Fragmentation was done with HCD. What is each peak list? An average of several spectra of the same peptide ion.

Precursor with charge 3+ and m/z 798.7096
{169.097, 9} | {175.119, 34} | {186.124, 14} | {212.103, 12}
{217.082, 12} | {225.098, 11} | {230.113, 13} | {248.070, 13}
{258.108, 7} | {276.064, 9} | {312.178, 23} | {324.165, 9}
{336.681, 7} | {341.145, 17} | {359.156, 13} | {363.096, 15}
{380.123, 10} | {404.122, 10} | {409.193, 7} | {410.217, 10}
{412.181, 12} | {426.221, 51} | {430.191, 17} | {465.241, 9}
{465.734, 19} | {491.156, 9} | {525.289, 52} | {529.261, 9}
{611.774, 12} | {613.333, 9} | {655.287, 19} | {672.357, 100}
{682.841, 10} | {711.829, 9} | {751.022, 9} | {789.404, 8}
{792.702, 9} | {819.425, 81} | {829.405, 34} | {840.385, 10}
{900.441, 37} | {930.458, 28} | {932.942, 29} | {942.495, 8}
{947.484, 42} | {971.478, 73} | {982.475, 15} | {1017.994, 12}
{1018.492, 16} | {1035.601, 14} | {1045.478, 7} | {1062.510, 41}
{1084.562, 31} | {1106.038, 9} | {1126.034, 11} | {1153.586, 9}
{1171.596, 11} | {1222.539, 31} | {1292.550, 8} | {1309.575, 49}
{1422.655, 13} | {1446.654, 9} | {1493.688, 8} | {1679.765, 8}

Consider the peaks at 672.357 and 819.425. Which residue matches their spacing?
The spacing of 147.068 matches phenylalanine (F), whose residue mass is 147.068.

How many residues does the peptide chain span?
Its length is 21 residues.

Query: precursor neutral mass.
A neutral mass of 2393.107 Da follows from (m/z − 1.00728) × 3.

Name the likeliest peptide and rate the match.
AASEAVK(+58.01)DAALSC(+57.02)DQFFVNHR
Estimated confidence: very strong

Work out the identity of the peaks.
| m/z | ion |
|---|---|
| 175.119 | y1 |
| 212.103 | b3-H2O |
| 217.082 | internal SE |
| 230.113 | b3 |
| 248.070 | internal SC(+57.02) |
| 258.108 | internal DAA |
| 276.064 | internal C(+57.02)D |
| 312.178 | y2 |
| 336.681 | y5^2 |
| 341.145 | b4-H2O |
| 359.156 | b4 |
| 363.096 | internal SC(+57.02)D |
| 404.122 | internal C(+57.02)DQ |
| 409.193 | y3-NH3 |
| 410.217 | y6^2 |
| 412.181 | b5-H2O |
| 426.221 | y3 |
| 430.191 | b5 |
| 465.734 | y7-NH3^2 |
| 491.156 | internal SC(+57.02)DQ |
| 525.289 | y4 |
| 529.261 | b6 |
| 611.774 | y9^2 |
| 655.287 | y10^2 |
| 672.357 | y5 |
| 711.829 | y11^2 |
| 792.702 | prec-H2O^3 |
| 819.425 | y6 |
| 840.385 | y14^2 |
| 930.458 | y7-NH3 |
| 947.484 | y7 |
| 1018.492 | y17^2 |
| 1045.478 | y8-NH3 |
| 1062.510 | y8 |
| 1222.539 | y9 |
| 1292.550 | y10-NH3 |
| 1309.575 | y10 |
| 1422.655 | y11 |
| 1493.688 | y12 |
| 1679.765 | y14 |

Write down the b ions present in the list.
b3, b4, b5 and b6.

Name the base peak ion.
The signal at m/z 672.357 corresponds to y5, namely the last 5 residues (FVNHR), charge 1+.

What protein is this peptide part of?
Small ribosomal subunit protein uS2 (rpsB, P0A7V0), residues 75 to 95.